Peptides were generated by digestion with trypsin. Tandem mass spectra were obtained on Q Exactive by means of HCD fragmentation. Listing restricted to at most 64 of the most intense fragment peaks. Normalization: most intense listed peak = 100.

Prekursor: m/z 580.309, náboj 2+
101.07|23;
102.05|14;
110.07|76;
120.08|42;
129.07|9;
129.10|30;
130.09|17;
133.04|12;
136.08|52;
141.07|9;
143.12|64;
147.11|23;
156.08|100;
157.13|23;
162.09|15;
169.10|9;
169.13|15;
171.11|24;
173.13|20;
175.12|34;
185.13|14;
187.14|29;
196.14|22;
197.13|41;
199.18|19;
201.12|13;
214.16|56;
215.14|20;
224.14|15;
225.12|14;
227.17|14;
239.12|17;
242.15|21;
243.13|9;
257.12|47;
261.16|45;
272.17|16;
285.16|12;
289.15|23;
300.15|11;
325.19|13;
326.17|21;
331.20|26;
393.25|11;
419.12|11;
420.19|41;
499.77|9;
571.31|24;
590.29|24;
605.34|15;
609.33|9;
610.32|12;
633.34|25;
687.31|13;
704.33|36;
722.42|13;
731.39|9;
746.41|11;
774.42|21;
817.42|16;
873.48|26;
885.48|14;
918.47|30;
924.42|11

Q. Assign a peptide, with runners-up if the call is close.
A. QLTLNGIYTH 0.99

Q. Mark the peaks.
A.
ion	m/z
a1	101.07
immonium H	110.07
immonium Y	136.08
GI-CO internal	143.12
y1	156.08
GI internal	171.11
LT-CO internal	187.14
LT-H2O internal	197.13
a2	214.16
LT internal	215.14
b2-H2O	224.14
b2-NH3	225.12
y2-H2O	239.12
b2	242.15
y2	257.12
LNG internal	285.16
b3-H2O	325.19
b3-NH3	326.17
y3	420.19
precursor-H2O 2+	571.31
y5	590.29
b6-H2O	609.33
b6-NH3	610.32
y6-NH3	687.31
y6	704.33
b7-H2O	722.42
y7	817.42
b8-H2O	885.48
y8	918.47

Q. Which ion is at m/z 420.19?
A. The ion at m/z 420.19 is y3, corresponding to the last 3 residues (YTH), charge 1+.